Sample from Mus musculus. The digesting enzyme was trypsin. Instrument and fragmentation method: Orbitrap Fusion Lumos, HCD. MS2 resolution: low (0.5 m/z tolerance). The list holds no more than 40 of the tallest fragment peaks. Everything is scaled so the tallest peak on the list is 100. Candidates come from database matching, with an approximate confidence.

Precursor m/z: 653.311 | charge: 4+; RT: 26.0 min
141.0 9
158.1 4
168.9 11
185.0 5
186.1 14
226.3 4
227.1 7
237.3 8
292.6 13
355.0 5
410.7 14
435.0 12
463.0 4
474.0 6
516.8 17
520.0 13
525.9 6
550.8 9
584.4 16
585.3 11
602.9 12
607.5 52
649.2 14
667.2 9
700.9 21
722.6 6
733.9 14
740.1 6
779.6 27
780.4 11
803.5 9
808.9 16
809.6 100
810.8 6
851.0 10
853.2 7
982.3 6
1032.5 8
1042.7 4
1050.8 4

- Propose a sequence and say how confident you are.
  ANPEVHNYQPQYHPDVHPSQPR
Assignment confidence: very strong, 99%

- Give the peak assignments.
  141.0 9 ?
158.1 4 ?
168.9 11 b(2)-NH3+
185.0 5 ?
186.1 14 b(2)+
226.3 4 ?
227.1 7 ?
237.3 8 ?
292.6 13 y(5)++
355.0 5 ?
410.7 14 y(7)++
435.0 12 ?
463.0 4 ?
474.0 6 ?
516.8 17 y(9)++
520.0 13 y(13)+++
525.9 6 ?
550.8 9 ?
584.4 16 y(5)+
585.3 11 ?
602.9 12 ?
607.5 52 ?
649.2 14 ?
667.2 9 y(11)++
700.9 21 y(17)+++
722.6 6 ?
733.9 14 y(18)+++
740.1 6 ?
779.6 27 y(13)++
780.4 11 ?
803.5 9 ?
808.9 16 ?
809.6 100 y(20)+++
810.8 6 ?
851.0 10 ?
853.2 7 ?
982.3 6 y(16)++
1032.5 8 y(9)+
1042.7 4 ?
1050.8 4 y(17)++

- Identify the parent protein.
  Band 4.1-like protein 4B (Epb41l4b, Q9JMC8), residues 440 to 461.

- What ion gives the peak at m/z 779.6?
  At m/z 779.6: y(13)++, corresponding to the last 13 residues (PQYHPDVHPSQPR), charge 2+.

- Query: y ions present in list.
  y5, y7, y9, y11, y13, y16, y17, y18 and y20.

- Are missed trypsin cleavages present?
  There are none.